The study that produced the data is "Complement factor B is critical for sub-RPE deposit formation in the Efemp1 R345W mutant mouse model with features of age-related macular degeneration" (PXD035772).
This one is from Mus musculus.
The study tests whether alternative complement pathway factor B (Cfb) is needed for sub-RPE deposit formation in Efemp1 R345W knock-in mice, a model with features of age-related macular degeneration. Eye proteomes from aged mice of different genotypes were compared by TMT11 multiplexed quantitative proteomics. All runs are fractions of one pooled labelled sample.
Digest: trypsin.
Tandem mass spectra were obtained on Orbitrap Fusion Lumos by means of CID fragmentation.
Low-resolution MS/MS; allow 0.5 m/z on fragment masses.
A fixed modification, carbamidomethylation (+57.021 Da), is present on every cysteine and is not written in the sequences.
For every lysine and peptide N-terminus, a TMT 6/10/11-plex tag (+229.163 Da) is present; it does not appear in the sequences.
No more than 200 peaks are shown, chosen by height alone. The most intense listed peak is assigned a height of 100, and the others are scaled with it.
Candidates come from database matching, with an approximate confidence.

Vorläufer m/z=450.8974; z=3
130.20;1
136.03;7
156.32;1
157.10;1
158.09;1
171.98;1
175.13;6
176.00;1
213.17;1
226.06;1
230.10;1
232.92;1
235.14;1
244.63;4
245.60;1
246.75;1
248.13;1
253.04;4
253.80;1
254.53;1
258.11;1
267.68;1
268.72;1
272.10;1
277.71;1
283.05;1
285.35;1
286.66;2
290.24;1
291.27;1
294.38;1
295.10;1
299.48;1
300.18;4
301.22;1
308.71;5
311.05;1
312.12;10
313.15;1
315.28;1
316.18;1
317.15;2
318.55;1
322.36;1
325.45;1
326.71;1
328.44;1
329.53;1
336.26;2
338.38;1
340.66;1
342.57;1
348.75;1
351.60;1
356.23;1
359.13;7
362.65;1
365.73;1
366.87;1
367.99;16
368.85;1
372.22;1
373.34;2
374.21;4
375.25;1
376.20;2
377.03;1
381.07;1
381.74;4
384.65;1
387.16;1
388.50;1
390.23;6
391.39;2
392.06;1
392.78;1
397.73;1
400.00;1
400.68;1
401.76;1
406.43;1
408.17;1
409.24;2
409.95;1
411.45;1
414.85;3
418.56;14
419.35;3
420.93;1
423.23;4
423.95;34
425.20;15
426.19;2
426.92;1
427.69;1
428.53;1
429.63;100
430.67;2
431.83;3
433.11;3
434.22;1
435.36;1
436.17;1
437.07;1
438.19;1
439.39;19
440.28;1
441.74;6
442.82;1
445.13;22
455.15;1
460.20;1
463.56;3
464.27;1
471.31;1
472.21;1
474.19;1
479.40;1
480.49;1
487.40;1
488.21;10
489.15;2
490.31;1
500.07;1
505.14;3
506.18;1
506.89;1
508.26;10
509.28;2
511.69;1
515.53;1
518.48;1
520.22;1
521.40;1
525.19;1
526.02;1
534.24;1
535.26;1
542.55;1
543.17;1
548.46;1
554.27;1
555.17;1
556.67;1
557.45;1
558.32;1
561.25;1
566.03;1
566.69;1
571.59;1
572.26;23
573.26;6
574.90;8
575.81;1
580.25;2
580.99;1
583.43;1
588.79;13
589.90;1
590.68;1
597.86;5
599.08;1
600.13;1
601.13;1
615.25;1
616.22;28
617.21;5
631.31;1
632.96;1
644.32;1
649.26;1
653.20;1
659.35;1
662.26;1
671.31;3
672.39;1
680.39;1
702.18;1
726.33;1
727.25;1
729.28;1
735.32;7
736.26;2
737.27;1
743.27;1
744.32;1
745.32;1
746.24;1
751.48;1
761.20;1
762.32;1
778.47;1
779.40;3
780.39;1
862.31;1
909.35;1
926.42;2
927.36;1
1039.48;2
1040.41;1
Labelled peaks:
| m/z | ion |
|---|---|
| 175.13 | y1 |
| 312.12 | y2 |
| 425.20 | y3 |
| 572.26 | y4 |
| 286.66 | y4^2 |
| 735.32 | y5 |
| 367.99 | y5^2 |
| 374.21 | b2 |
| 488.21 | b3 |
| 616.22 | b4 |
| 308.71 | b4^2 |
| 779.40 | b5 |
| 390.23 | b5^2 |
| 926.42 | b6 |
| 1039.48 | b7 |
| 588.79 | b8^2 |
| 423.95 | y6-17^2 |
| 445.13 | precursor-18^3 |
| 136.03 | Y immonium |
| 375.25 | b2 13C |
| 426.19 | y3 13C |
| 573.26 | y4 13C |
| 617.21 | b4 13C |
| 736.26 | y5 13C |
| 780.39 | b5 13C |
| 927.36 | b6 13C |
| 1040.41 | b7 13C |
Sequence: SGNQYM[+15.9949]LHR (confidence 99%)
Modified residues: oxidation on M6
Formula: C54[13C]4H92N17[15N]O17S
Theoretical neutral mass: 1349.6713 Da
Bonds covered: 7 of 8
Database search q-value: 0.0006
Precursor neutral mass: 1349.670 Da